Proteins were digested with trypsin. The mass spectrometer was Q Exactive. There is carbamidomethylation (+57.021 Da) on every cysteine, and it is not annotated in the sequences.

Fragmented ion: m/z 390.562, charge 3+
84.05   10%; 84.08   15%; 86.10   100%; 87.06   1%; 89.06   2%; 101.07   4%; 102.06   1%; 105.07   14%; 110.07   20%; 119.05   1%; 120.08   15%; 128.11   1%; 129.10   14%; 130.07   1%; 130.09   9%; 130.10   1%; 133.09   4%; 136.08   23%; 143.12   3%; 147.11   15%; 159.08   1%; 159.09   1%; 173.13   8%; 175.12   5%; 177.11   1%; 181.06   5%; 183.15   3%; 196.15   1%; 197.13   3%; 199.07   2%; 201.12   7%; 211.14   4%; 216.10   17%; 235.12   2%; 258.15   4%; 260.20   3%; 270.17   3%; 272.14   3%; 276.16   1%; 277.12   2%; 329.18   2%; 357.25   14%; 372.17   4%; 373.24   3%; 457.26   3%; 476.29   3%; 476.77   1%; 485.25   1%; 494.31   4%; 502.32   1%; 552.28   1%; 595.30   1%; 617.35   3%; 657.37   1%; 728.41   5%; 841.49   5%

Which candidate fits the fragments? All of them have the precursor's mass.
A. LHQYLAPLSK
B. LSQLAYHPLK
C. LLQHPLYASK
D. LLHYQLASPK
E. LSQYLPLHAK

LSQLAYHPLK, candidate B.

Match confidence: 0.99
Peaks accounted for:
147.11  y1
260.20  y2
357.25  y3
494.31  y4
657.37  y5
728.41  y6
841.49  y7
201.12  b2
329.18  b3
129.10  y1-18
130.09  y1-17
476.77  y8-17^2+
173.13  a2
183.15  internal PL-28
211.14  internal PL
216.10  internal SQ
235.12  internal HP
372.17  internal AYH
485.25  internal LAYH
84.05  Q-17 immonium
84.08  K-17 immonium
86.10  L/I immonium
101.07  Q immonium
110.07  H immonium
136.08  Y immonium